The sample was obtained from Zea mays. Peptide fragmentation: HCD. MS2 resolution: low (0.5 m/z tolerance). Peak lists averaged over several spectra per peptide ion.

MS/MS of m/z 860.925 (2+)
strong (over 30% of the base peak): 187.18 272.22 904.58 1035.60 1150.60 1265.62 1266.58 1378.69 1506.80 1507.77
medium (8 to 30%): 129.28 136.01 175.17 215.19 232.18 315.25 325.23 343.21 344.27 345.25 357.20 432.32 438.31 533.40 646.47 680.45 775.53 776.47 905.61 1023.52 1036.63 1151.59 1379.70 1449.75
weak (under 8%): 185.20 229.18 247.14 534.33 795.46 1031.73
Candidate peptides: {"TIGALDDMEELTSLGR": "99%"}
PTMs: none; Intensity explained: 89%; Order not fixed by the main ion series: T1-I2
Fragment matches: 175.17 y1, 187.18 a2, 215.19 b2, 232.18 y2, 272.22 b3, 315.25 a4, 325.23 b4-H2O, 343.21 b4, 345.25 y3, 432.32 y4, 438.31 b5-H2O, 533.40 y5, 534.33 y5 M+1, 646.47 y6, 775.53 y7, 776.47 y7 M+1, 904.58 y8, 905.61 y8 M+1, 1035.60 y9, 1036.63 y9 M+1, 1150.60 y10, 1151.59 y10 M+1, 1265.62 y11, 1266.58 y11 M+1, 1378.69 y12, 1379.70 y12 M+1, 1449.75 y13, 1506.80 y14, 1507.77 y14 M+1